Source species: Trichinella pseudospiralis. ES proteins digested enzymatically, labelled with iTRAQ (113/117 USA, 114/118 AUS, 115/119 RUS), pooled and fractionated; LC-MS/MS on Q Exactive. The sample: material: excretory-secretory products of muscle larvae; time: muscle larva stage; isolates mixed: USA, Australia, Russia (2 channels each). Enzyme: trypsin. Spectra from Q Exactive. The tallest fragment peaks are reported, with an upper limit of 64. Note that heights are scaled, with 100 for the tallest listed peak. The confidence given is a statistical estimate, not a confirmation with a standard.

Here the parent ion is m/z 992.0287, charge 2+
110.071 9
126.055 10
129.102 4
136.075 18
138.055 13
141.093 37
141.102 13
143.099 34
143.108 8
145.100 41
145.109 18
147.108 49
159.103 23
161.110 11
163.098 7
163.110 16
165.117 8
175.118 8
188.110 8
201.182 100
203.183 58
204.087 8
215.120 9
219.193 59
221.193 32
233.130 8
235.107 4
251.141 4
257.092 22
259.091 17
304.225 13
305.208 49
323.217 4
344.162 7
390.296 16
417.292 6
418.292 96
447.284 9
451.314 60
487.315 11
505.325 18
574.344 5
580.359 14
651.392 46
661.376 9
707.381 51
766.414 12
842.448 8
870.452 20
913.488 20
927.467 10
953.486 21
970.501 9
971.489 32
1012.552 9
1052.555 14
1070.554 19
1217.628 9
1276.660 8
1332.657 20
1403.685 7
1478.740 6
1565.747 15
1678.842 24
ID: [iTRAQ8plex]-ISSDYTVFDAEK[iTRAQ8plex] [99%]
Protein match: thioredoxin-dependent peroxiredoxin (PRDX2, A0A0V0YFM6)
Fragment ions:
m/z 418.292: b1
m/z 451.314: y1
m/z 707.381: b4
m/z 305.208: intact tag
m/z 651.392: y3
m/z 971.489: b6
m/z 953.486: b6-H2O
m/z 1332.657: b9
m/z 870.452: b5
m/z 913.488: y5
m/z 1070.554: b7
m/z 505.325: b2
m/z 136.075: Imm-Y
m/z 390.296: a1
m/z 1565.747: y11
m/z 580.359: y2
m/z 1052.555: b7-H2O
m/z 766.414: y4
m/z 487.315: b2-H2O
m/z 1217.628: b8
m/z 1012.552: y6
m/z 1276.660: y8
m/z 842.448: a5
m/z 1403.685: b10
m/z 574.344: b3-H2O